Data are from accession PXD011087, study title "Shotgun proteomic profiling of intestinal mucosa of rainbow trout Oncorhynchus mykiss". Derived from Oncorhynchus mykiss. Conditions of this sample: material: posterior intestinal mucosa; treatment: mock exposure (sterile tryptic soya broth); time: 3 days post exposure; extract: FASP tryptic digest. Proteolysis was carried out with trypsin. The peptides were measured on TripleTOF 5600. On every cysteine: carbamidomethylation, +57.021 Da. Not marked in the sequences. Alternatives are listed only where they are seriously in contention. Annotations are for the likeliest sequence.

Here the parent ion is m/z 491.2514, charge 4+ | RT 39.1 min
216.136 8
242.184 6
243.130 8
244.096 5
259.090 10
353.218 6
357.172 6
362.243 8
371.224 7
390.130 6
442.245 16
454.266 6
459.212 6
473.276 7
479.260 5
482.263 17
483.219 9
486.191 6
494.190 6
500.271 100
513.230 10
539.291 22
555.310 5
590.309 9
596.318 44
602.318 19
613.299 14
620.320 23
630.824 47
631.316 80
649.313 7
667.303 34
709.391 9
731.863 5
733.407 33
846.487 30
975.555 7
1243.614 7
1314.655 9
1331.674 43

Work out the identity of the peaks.
362.243 → y3
620.320 → y5
733.407 → y6
846.487 → y7
602.318 → y10^2
630.824 → y11^2
1331.674 → y12
731.863 → y13^2
242.184 → b2
371.224 → b3
500.271 → b4
631.316 → b5
473.276 → y4-18
479.260 → y8-18^2
1243.614 → y11-17
1314.655 → y12-17
353.218 → b3-18
482.263 → b4-18
613.299 → b5-18
216.136 → int SK
259.090 → int EE
390.130 → int EEM

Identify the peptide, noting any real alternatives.
KLEEMAGNNELLEESKK
Assignment confidence: 99%

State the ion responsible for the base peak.
m/z 500.271, ion b4, the first 4 residues (KLEE), charge 1+.

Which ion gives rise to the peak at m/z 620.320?
m/z 620.320 represents y5, namely the last 5 residues (EESKK), charge 1+.